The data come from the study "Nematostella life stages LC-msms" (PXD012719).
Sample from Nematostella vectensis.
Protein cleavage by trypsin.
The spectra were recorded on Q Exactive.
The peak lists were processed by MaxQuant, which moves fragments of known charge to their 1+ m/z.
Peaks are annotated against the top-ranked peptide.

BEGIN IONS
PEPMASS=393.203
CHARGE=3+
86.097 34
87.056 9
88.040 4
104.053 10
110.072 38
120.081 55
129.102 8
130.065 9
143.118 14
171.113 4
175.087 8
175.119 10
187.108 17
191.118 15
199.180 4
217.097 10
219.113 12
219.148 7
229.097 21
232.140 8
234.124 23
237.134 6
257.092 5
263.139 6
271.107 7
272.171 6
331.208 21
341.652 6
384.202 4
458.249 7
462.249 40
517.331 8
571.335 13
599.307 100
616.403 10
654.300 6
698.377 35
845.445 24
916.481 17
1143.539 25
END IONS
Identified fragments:
* 87.056 = a1
* 104.053 = Imm-M
* 110.072 = Imm-H
* 120.081 = Imm-F
* 175.119 = y1
* 191.118 = int. FA-CO
* 219.113 = int. FA
* 232.140 = y2
* 234.124 = a2
* 237.134 = int. VH
* 331.208 = y3
* 384.202 = int. FVH
* 462.249 = y4
* 599.307 = y5
* 698.377 = y6
* 845.445 = y7
* 916.481 = y8
Interpretation: NFAFVHMVGR (confidence 0.99)
PTMs: none | Formula: C54H80N16O12S | Bonds covered: 8 of 9 | Species: Nematostella vectensis